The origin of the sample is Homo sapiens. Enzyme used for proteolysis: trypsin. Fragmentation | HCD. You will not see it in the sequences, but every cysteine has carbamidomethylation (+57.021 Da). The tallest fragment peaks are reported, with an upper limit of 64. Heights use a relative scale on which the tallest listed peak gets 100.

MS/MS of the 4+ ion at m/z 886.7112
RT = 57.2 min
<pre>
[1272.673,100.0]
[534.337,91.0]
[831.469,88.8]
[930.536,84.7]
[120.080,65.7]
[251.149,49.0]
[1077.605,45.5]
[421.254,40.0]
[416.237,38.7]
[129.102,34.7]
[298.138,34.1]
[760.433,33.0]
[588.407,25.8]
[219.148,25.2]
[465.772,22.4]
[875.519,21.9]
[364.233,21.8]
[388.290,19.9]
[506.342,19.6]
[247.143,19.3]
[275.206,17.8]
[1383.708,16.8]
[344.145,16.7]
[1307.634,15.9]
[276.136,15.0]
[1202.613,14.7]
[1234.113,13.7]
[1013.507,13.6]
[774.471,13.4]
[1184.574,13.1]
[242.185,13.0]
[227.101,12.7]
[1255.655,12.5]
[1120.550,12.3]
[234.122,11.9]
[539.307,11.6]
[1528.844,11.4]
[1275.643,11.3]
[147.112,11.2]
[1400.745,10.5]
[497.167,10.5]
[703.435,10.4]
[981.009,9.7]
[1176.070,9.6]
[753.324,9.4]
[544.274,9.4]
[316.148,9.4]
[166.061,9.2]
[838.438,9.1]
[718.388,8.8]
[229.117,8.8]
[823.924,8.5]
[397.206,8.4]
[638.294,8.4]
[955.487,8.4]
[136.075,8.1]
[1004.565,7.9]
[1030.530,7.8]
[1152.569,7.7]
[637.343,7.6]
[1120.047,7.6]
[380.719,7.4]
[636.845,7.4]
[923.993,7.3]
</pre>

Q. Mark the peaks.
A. y12 (1272.673) | b5 (534.337) | b8 (831.469) | b9 (930.536) | F immonium (120.080) | b2 (251.149) | b10 (1077.605) | b4 (421.254) | b8^2+ (416.237) | y1-18 (129.102) | internal-PEA (298.138) | b7 (760.433) | y5 (588.407) | internal-VF-28 (219.148) | b9^2+ (465.772) | y8 (875.519) | b3 (364.233) | y3 (388.290) | a5 (506.342) | internal-VF (247.143) | y2 (275.206) | y13-17 (1383.708) | internal-VED (344.145) | y23^2+ (1307.634) | internal-M(ox)K (276.136) | y22^2+ (1234.113) | y7 (774.471) | y21^2+ (1184.574) | internal-LK (242.185) | internal-PE (227.101) | y12-17 (1255.655) | y20^2+ 13C (1120.550) | b10^2+ (539.307) | y14 (1528.844) | y23-64^2+ (1275.643) | y1 (147.112) | y13 (1400.745) | internal-DSFM(ox) (497.167) | y6 (703.435) | internal-PEAVF (544.274) | internal-DTV (316.148) | y15^2+ (838.438) | internal-VE (229.117) | internal-GIPE (397.206) | y17^2+ (955.487) | y9 (1004.565) | y21-64^2+ (1152.569) | y12^2+ 13C (637.343) | y20^2+ (1120.047) | b7^2+ (380.719) | y12^2+ (636.845)

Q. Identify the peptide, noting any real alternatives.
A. LHLGIPEAVFVEDVDSFM(ox)KQPGNETADTVLKK
Estimated probability: 99%

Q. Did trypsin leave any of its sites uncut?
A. 2 altogether: after K19 and K31.

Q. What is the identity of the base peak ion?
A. The ion at m/z 1272.673 is y12, corresponding to the last 12 residues (PGNETADTVLKK), charge 1+.